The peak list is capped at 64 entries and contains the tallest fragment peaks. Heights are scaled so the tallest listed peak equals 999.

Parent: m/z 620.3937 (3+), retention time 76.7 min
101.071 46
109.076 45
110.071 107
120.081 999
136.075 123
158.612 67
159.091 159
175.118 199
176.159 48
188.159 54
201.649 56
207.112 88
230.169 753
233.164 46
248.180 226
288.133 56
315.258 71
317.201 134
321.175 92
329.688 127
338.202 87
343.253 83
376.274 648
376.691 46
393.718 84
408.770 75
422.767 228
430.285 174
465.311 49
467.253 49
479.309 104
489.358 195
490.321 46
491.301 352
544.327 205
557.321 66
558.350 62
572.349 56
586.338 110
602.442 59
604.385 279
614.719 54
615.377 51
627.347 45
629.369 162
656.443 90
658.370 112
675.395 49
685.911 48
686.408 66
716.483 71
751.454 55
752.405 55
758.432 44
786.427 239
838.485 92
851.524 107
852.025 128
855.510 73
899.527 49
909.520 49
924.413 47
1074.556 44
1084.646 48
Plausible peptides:
#1 [TMT6plex]-QK[TMT6plex]ELWNLLK[TMT6plex] (99%)
Modified residues: a TMT 6/10/11-plex tag on the N-terminus, a TMT 6/10/11-plex tag on K2 and a TMT 6/10/11-plex tag on K9; Molecular formula: C79[13C]12H150N17[15N]3O20; Calculated monoisotopic mass: 1858.1649 Da; Explained intensity: 32%; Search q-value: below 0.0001; Neutral mass: 1858.159 Da
Peaks accounted for: y(1) 376.274; y(2) 489.358; y(3) 602.442; y(4) 716.483; b(3)^2 422.767; b(4)^2 479.309; b(5)^2 572.349; b(6)^2 629.369; b(7)^2 685.911; precursor-NH3^3 614.719; Q immonium 101.071; W immonium 159.091; tag ion 230.169; b(7)^2 13C 686.408

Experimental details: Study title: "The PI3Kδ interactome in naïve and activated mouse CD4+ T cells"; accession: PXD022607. The biological source of the sample is Mus musculus. Recorded for this sample: material: CD4+ T cell blasts; extract: streptavidin affinity purification; mixed: p110δ-AviTag vs control pull-down, unstimulated vs TCR-stimulated. The digesting enzyme was trypsin. Acquisition: HCD on Q Exactive Plus.